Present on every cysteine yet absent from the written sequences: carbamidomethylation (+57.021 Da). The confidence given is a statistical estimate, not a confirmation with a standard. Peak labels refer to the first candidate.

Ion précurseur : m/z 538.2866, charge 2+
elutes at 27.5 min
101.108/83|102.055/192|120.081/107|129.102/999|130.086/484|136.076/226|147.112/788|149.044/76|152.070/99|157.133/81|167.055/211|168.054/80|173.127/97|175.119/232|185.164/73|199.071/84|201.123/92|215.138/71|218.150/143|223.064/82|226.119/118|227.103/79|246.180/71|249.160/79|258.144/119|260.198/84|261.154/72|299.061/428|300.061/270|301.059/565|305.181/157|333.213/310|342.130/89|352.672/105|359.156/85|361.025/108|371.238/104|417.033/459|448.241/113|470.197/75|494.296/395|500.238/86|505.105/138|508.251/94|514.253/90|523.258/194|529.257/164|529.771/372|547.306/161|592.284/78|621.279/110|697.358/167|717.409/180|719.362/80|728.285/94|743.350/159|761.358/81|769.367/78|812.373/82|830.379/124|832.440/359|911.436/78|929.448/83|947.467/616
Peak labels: y(1) +K = 147.112, y(2) +V = 246.180, y(3) +S = 333.213, y(4) +D = 448.241, y(5) +V = 547.306, y(7) +GI = 717.409, y(8) +D = 832.440, y(9) +D = 947.467, b(3) +KDD = 359.156, b(5) +GI = 529.257, b(7) +VD = 743.350, b(8) +S = 830.379, b(9) +V = 929.448, y(1)-18 = 129.102, y(1)-17 = 130.086, b(2)-18 = 226.119, b(2)-17 = 227.103, b(3)-17 = 342.130, b(8)-18 = 812.373, b(9)-18 = 911.436, a(1) = 101.108, parent-17^2 = 529.771
Sequence: KDDGIVDSVK [99%]
Precursor mass error: +2.7 ppm | Matched intensity: 47% | Protein: Uncharacterized protein (AXG93_638s1150, A0A176W523) | Taxon: Marchantia polymorpha | Peptide ends: one end was not made by the enzyme

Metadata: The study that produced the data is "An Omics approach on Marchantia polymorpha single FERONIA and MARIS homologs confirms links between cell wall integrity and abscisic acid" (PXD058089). Sampled organism(s): Marchantia polymorpha. Conditions of this sample: run type: fraction series; material: thallus with rhizoids; pooled conditions: Tak-1, Tak-2, Mpfer-1, Mpmri-1; extract: strong cation exchange fractionation; fraction: SCX fraction 5. For digestion, trypsin was used. Setup: Q Exactive Plus, HCD.